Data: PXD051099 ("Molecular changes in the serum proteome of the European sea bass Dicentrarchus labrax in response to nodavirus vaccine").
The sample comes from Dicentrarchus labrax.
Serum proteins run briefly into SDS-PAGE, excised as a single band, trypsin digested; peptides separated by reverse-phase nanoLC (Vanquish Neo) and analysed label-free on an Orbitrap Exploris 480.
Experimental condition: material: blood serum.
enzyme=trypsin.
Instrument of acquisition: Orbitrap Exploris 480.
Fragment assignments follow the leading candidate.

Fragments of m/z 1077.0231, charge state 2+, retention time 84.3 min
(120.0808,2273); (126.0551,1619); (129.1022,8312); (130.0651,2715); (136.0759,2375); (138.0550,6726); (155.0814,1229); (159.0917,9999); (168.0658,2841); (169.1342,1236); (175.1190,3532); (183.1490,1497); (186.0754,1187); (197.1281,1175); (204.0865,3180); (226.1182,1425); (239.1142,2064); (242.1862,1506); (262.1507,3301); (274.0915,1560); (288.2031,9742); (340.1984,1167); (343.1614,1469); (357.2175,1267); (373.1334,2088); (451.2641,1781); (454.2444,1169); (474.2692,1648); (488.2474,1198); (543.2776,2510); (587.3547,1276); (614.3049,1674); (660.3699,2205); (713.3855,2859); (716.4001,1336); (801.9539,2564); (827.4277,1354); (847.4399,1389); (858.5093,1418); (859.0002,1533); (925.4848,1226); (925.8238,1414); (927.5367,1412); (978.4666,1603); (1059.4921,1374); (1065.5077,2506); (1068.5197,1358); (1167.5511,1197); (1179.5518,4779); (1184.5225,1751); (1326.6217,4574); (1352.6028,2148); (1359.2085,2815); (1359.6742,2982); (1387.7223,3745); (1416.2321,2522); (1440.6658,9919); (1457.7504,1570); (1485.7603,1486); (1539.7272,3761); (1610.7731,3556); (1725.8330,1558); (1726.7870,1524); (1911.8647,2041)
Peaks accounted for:
y1	175.1190
y2	288.2031
y4	474.2692
y5	587.3547
y6	716.4001
y7	847.4399
y8	978.4666
y9	1065.5077
y10	1179.5518
y11	1326.6217
y12	1440.6658
y13	1539.7272
y14	1610.7731
y17	1911.8647
b2	242.1862
b3	357.2175
b5	543.2776
b7	713.3855
b8	827.4277
precursor-NH3 2+	1068.5197
internal-DADA	373.1334
F immonium	120.0808
Putative peptide: LKDADAVNFNSMMEIADLR
Probability: 99%
Modified residues: none; Precursor mass error: +1.1 ppm; Bonds covered: 15 of 18; Protein match: B30.2/SPRY domain-containing protein (si:ch211-14a17.10, A0A8P4GA14); Protein positions: 1238-1256; Protein's organism: Dicentrarchus labrax; Measured neutral mass: 2152.032 Da